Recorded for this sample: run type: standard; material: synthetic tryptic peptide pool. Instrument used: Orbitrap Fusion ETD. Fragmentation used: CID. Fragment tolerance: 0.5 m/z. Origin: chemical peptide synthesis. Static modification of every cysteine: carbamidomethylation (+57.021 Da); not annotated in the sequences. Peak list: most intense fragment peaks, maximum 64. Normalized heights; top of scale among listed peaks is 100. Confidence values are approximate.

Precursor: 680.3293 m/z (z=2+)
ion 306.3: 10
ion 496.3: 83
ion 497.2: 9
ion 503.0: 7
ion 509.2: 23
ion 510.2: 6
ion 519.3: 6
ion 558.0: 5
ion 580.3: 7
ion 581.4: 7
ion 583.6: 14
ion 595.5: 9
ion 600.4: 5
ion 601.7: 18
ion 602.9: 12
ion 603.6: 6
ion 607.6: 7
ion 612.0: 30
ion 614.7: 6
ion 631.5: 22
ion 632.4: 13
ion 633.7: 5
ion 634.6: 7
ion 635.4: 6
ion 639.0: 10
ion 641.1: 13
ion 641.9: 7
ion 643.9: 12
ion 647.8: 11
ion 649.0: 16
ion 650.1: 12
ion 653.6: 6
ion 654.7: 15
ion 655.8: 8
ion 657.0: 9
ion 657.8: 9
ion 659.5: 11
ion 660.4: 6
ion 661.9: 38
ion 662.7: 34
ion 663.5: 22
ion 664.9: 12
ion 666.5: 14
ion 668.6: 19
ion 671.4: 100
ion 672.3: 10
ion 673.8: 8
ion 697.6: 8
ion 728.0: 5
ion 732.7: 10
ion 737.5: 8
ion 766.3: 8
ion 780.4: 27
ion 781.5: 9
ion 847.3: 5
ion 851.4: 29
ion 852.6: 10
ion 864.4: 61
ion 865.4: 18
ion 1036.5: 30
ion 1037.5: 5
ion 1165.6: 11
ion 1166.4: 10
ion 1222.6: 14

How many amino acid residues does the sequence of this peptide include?
14 residues long.

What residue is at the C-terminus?
Residue: arginine (R).

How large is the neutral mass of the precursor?
Mass (neutral) 1358.644 Da, computed as (m/z − 1.00728) × 2.

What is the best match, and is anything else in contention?
1. HGEGQAGGAVPHSR - confident

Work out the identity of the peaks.
496.3,y4
780.4,y8
851.4,y9
1036.5,y11
1165.6,y12
583.6,y12 2+
1222.6,y13
612.0,y13 2+
509.2,b5
580.3,b6
864.4,b10
847.3,b10-NH3
671.4,parent-H2O 2+
497.2,y4 13C
510.2,b5 13C
781.5,y8 13C
852.6,y9 13C
865.4,b10 13C
1037.5,y11 13C
1166.4,y12 13C

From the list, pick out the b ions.
b5, b6 and b10.

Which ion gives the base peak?
The peak at m/z 671.4 belongs to parent-H2O 2+, i.e. the whole peptide after loss of water.

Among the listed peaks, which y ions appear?
y4, y8, y9, y11, y12 and y13.

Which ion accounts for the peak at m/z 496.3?
Peak m/z 496.3 -> y4: the last 4 residues (PHSR), charge 1+.